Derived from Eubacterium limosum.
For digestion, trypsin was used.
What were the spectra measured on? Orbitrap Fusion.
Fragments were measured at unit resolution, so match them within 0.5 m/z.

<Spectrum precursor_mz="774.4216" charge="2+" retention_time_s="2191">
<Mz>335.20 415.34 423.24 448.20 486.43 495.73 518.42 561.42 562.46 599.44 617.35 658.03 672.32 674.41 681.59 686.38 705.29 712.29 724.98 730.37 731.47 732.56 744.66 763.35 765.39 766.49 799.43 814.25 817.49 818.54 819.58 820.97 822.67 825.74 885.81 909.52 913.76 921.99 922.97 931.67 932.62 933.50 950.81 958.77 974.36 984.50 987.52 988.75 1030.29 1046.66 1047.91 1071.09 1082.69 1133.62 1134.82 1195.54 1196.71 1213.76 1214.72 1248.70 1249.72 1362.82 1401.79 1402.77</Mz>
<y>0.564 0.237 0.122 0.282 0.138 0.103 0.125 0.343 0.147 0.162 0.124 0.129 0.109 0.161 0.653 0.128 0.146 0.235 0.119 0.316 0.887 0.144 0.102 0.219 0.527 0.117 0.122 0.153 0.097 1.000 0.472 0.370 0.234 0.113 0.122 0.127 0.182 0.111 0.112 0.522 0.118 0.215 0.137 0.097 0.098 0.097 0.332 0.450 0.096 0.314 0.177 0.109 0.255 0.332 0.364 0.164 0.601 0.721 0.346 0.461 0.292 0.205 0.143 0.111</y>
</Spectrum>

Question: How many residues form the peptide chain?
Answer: 15 residues in total.

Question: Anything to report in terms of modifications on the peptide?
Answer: No modification to report.

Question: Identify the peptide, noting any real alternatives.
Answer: VSIDSDISGLLIGMK, probability 99%

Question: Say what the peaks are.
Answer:
335.20 → y_3
448.20 → y_4
561.42 → y_5
674.41 → y_6
731.47 → y_7
818.54 → y_8
931.67 → y_9
1046.66 → y_10
1133.62 → y_11
1248.70 → y_12
681.59 → y_13^2+
724.98 → y_14^2+
415.34 → b_4
617.35 → b_6
730.37 → b_7
817.49 → b_8
987.52 → b_10
1213.76 → b_12
1401.79 → b_14
799.43 → b_8-H2O
1082.69 → b_11-H2O
765.39 → prec-H2O^2+
562.46 → y_5 iso1
732.56 → y_7 iso1
819.58 → y_8 iso1
932.62 → y_9 iso1
1214.72 → b_12 iso1
1249.72 → y_12 iso1
1402.77 → b_14 iso1